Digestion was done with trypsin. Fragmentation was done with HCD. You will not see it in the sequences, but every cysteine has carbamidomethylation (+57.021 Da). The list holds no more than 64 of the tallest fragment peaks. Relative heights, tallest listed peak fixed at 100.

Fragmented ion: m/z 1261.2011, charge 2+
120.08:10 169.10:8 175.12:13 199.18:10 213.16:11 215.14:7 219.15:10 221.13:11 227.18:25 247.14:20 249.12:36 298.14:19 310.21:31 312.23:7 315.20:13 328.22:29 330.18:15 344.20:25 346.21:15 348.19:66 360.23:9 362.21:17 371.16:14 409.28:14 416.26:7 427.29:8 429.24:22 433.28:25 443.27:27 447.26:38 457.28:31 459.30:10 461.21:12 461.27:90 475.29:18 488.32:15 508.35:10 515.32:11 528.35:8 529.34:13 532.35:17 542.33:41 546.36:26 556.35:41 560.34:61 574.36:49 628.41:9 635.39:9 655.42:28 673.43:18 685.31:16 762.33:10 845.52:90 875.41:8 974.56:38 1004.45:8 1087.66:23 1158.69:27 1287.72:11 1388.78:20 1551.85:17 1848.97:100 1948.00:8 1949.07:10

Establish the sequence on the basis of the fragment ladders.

For the precursor at m/z 1261.2011 in charge state 2+, the neutral mass is 2520.388 Da.

y fragments, read from the C-terminus, starting with one water and one proton (19.018):
y1 175.12: +156.10 = R
y 488.32: +313.20 = unidentified residues
y 635.39: +147.07 = F
y 845.52: +210.13 = possibly L/I + P (order not shown)
y 974.56: +129.04 = E
y 1087.66: +113.10 = L/I
y 1158.69: +71.03 = A
y 1287.72: +129.03 = E
y 1388.78: +101.06 = T
y 1551.85: +163.07 = Y
y 1848.97: +297.12 = unidentified residues
How far from the last y ion to MH+? 672.42 = unidentified residues

The b ions, taken from the N-terminus, build up from a proton (1.007):
b2 227.18: +226.17 = tentatively L/I + L/I
b3 328.22: +101.04 = T
b4 475.29: +147.07 = F
b5 574.36: +99.07 = V
b6 673.43: +99.07 = V

Reading, N- to C-terminus: [gap 226.17]TFVV[gap 297.12]YTEALE[gap 210.13]F[gap 313.20]R (unresolved stretches are given as masses). I and L are not distinguished.

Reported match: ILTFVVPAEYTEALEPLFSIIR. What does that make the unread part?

Gap 226.17 -> IL (226.168)
Gap 297.12 -> PAE (297.132)
Gap 210.13 -> PL (210.137)
Gap 313.20 -> SII (313.200)
Calculated mass 2520.388 Da; observed 2520.388 Da.

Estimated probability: 99%
Peak labels:
* 120.08 = F immonium
* 169.10 = PA internal
* 175.12 = y1
* 199.18 = a2
* 215.14 = LT internal
* 219.15 = FV-CO internal
* 221.13 = TF-CO internal
* 227.18 = b2
* 247.14 = FV internal
* 249.12 = TF internal
* 298.14 = PAE internal
* 310.21 = b3-H2O
* 328.22 = b3
* 330.18 = TFV-H2O internal
* 344.20 = LTF-H2O internal
* 346.21 = FVV internal
* 348.19 = TFV internal
* 362.21 = LTF internal
* 443.27 = FVVP internal
* 447.26 = TFVV internal
* 457.28 = b4-H2O
* 461.21 = PAEY internal
* 461.27 = LTFV internal
* 475.29 = b4
* 488.32 = y4
* 546.36 = a5
* 556.35 = b5-H2O
* 574.36 = b5
* 635.39 = y5
* 655.42 = b6-H2O
* 673.43 = b6
* 845.52 = y7
* 974.56 = y8
* 1087.66 = y9
* 1158.69 = y10
* 1287.72 = y11
* 1388.78 = y12
* 1551.85 = y13
* 1848.97 = y16